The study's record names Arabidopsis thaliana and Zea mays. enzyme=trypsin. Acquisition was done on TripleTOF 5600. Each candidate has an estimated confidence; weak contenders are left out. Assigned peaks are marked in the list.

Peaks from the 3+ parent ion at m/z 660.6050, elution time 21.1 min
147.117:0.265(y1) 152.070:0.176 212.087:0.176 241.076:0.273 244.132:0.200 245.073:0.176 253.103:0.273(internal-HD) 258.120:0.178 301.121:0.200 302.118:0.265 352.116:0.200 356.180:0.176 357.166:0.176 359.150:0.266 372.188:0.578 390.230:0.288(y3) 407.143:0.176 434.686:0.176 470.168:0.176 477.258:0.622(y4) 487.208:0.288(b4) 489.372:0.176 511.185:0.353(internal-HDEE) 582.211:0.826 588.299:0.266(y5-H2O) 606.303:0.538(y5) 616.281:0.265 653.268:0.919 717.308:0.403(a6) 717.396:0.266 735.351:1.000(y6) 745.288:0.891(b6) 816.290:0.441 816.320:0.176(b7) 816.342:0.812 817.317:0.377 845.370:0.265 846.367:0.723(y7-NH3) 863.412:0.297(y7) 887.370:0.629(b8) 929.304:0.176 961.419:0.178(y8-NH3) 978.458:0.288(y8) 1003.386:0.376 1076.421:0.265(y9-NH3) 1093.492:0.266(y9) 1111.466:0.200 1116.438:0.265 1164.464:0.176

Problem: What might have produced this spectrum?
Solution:
* YAHDEEAADDQEESGWK [secure, 99%]

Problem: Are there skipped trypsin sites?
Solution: No.